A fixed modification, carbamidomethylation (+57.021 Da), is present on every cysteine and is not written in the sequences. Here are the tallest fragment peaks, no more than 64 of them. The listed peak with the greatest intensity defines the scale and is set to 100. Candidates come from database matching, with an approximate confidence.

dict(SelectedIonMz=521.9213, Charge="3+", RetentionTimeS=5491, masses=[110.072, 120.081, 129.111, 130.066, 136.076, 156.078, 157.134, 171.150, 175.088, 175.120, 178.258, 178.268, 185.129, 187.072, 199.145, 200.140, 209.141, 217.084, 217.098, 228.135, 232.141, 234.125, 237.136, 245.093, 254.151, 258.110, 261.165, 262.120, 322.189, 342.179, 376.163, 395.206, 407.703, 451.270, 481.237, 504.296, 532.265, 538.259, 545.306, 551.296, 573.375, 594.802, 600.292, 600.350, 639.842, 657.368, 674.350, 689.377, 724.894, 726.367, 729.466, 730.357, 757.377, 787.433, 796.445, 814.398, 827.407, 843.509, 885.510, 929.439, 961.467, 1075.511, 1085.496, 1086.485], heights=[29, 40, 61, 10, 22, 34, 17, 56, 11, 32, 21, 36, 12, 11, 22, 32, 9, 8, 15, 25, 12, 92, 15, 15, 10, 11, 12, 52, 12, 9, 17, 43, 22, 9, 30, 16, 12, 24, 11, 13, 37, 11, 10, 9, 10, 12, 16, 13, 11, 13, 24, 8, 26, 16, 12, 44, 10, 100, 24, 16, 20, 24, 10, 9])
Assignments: 110.072 = Imm-H | 120.081 = Imm-F | 156.078 = y1 | 234.125 = a2 | 245.093 = b2-NH3 | 262.120 = b2 | 342.179 = int. NIN | 376.163 = b3 | 395.206 = y4 | 407.703 = y8++ | 481.237 = y9++ | 532.265 = y5 | 538.259 = y10++ | 594.802 = y11++ | 757.377 = y7 | 814.398 = y8 | 961.467 = y9 | 1075.511 = y10
Putative IDs:
1. NFNINFGPQHPAAH	almost certain, 99%
Molecular formula: C71H98N22O19; Calculated monoisotopic mass: 1562.7379 Da; Share of listed intensity explained: 38%; Cleavages seen: 9 of 13; Source protein: NADH-quinone oxidoreductase subunit D 1 (nuoD1, Q2K9T1); Position in protein: 8-21; Precursor neutral mass: 1562.742 Da; Peptide ends: one end was not made by the enzyme

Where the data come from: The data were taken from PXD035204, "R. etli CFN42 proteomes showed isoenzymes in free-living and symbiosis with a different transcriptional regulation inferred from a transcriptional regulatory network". Source organism: Rhizobium etli CFN 42. Sample details: strain: CFN42; material: bacteroids from root nodules; setting: symbiosis with Phaseolus vulgaris; time: 18 days post-inoculation. Digestion protease: trypsin. The mass spectrometer used was LTQ, with HCD as the fragmentation method.